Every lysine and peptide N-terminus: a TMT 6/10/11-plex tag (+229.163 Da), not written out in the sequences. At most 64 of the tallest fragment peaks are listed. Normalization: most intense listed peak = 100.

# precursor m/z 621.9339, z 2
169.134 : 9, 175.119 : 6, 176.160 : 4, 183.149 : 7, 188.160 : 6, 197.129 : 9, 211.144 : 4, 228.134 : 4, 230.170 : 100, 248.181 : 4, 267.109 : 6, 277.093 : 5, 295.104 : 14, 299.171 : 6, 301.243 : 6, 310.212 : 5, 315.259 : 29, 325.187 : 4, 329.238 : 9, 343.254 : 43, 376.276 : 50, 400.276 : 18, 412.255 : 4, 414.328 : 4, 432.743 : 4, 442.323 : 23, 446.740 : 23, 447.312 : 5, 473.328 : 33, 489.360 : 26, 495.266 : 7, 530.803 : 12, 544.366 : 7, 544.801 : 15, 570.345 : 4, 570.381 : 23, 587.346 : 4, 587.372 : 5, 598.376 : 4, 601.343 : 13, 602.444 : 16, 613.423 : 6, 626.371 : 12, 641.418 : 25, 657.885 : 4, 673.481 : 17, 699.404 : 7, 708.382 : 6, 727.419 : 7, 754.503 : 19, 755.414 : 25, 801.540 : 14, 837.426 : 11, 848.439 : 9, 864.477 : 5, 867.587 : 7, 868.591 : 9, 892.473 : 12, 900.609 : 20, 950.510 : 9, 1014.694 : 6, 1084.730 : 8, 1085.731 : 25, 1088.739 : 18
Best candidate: LVQALLK - 65%; or IVQAIIK - 35%
Mass alone cannot separate the I and L versions.
Precursor neutral mass: 1241.853 Da
Fragment annotation (first sequence):
y1: 376.276
y2: 489.360
y3: 602.444
y4: 673.481
y5: 801.540
y6: 900.609
b1: 343.254
b2: 442.323
b3: 570.381
b4: 641.418
b5: 754.503
b6: 867.587
a1: 315.259
a2: 414.328
precursor-NH3++: 613.423
internal VQA: 299.171
internal VQAL: 412.255
cleaved tag: 230.170

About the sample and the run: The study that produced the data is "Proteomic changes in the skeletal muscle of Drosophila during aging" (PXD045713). The sample analysed here came from Drosophila melanogaster. Conditions of this sample: run type: fraction series; strain: w1118; material: thorax (skeletal muscle), male; mixed conditions: age 1 week and 8 weeks; fraction: 15. Enzyme used for proteolysis: trypsin. Peptides were fragmented with HCD and the spectra were recorded on Orbitrap Fusion.